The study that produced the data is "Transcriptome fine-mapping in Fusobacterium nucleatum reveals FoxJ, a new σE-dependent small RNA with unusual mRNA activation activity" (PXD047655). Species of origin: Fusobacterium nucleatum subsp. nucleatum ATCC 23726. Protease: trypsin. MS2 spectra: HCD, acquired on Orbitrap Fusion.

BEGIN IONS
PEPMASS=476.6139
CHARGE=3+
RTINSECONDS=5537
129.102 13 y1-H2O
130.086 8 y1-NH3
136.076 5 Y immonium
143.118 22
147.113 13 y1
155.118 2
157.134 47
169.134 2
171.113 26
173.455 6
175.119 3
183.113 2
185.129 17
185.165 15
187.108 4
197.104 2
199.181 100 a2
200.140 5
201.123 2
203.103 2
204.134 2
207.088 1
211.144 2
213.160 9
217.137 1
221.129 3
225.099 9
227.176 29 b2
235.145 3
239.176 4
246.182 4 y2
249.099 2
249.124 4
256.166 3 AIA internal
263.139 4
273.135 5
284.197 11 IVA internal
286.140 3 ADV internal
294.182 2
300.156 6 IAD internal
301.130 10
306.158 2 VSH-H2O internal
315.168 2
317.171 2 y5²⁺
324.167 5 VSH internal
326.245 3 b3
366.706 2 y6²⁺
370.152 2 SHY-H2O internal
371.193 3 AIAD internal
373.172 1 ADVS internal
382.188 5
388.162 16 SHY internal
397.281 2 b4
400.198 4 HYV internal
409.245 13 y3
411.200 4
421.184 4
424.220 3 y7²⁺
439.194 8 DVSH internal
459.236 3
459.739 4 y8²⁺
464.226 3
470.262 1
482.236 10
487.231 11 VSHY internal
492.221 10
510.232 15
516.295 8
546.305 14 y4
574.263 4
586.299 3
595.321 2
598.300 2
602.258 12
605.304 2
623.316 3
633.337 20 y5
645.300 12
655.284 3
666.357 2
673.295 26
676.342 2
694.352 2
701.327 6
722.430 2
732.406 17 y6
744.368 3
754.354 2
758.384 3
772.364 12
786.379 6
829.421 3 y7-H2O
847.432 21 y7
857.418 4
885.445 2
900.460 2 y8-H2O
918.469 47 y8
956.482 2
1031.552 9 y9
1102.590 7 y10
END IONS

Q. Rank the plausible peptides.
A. LIVAIADVSHYVK [secure]

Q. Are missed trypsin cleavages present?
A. No missed cleavages.

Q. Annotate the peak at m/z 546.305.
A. m/z 546.305 is assigned as y4, that is, the last 4 residues (HYVK), charge 1+.